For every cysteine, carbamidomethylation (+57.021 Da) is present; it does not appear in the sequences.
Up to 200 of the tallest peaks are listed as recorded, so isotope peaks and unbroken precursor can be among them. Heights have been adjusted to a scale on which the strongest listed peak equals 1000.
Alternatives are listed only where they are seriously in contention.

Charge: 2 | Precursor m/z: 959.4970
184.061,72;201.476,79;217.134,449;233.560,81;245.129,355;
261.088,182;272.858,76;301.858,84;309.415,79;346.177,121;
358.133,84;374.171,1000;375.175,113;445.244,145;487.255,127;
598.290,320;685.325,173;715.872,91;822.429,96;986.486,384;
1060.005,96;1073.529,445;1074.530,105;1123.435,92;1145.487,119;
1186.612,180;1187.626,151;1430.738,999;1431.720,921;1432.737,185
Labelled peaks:
374.17  b3
1430.74  y12
261.09  b2
487.26  b4
346.18  a3
375.18  b3 M+1
715.87  y12 2+
Peptide call: EMLIAQN(+0.98)SSLEFKLHR isolated at M+1
How sure: 15%
Other possibilities: EMLIAQ(+0.98)NSSLEFKLHR isolated at M+1 10%; none of these 75%

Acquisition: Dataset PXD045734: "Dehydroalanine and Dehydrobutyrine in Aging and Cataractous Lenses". Material from Homo sapiens was analysed. The sample: material: lens fiber cells; extract: urea-insoluble fraction; lens region: inner nucleus. Proteins were proteolysed with trypsin. Instrument: Q Exactive (fragmentation by HCD).